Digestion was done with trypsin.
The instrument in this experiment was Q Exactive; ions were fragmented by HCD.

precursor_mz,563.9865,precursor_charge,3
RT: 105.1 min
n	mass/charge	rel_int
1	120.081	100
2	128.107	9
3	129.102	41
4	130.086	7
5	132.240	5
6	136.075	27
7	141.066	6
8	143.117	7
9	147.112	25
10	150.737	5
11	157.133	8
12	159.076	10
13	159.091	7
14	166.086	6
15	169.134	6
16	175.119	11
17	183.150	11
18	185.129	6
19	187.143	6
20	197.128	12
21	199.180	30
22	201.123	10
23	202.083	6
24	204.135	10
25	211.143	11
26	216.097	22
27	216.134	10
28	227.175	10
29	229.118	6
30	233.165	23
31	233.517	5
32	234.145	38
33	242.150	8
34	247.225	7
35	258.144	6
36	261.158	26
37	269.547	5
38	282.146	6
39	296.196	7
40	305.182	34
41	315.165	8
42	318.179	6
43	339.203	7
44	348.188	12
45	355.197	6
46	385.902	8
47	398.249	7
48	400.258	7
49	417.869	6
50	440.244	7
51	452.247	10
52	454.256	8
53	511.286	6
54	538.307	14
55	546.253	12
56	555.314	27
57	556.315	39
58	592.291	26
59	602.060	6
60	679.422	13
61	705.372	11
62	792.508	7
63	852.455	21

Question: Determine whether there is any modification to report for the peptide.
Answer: Modifications to report: none.

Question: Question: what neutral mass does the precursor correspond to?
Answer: Applying (m/z − 1.00728) × 3 yields 1688.938 Da.

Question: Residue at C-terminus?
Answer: That is lysine (K).

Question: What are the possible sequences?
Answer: ISNIPSLIFLDATTGK (prob. 99%)

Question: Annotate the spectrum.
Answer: y1 (147.112); y2 (204.135); y3 (305.182); y6 (592.291); y7 (705.372); y8 (852.455); b2 (201.123); b3 (315.165); y1-H2O (129.102); y1-NH3 (130.086); imm(F) (120.081)

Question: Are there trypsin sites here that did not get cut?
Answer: Missed cleavages: none.

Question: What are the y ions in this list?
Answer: y1, y2, y3, y6, y7 and y8.